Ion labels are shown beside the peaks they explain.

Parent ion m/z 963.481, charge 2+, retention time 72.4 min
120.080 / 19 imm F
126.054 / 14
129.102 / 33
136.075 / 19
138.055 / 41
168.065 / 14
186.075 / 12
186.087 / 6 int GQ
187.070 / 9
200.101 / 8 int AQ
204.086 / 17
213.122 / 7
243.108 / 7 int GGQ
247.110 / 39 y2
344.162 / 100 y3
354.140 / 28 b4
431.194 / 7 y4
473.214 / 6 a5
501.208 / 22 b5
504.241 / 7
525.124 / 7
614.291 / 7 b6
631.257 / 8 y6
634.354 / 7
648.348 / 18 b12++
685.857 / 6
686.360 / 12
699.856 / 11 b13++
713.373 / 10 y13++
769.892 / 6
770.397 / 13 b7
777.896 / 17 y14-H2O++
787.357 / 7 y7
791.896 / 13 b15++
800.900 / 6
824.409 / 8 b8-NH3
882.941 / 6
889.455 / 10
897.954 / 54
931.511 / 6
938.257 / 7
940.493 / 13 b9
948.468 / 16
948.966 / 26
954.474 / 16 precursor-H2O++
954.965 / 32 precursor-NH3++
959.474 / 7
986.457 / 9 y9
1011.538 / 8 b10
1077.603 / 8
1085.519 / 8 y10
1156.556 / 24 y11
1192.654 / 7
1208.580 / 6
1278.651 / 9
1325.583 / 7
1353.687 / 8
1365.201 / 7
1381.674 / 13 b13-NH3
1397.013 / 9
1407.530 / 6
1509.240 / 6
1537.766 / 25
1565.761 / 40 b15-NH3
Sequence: (pyro)-QGGQFLRAVAQRCPSPPM (confidence 99%)
Calculated monoisotopic mass: 1924.9400 Da
Cleavages seen: 13 of 17
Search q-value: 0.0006
Protein match: Palmitoyl-protein thioesterase 1 (PPT1, P50897)
Species: Homo sapiens
Neutral mass: 1924.947 Da

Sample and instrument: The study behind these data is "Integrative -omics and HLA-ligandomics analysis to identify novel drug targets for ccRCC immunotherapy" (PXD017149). The material is from Homo sapiens. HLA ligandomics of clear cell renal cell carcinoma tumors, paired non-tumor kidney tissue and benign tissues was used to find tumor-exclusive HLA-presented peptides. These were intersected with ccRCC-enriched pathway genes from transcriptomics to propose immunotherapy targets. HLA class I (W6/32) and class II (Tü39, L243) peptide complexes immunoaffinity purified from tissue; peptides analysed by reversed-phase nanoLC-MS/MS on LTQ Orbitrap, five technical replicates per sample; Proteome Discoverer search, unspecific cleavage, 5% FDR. Conditions of this sample: material: tumor tissue; clinical group: clear cell renal cell carcinoma; extract: HLA class II peptides (Tü39 and L243 immunoprecipitation). Protease: none. Instrument used: LTQ Orbitrap. Fragmentation used: HCD.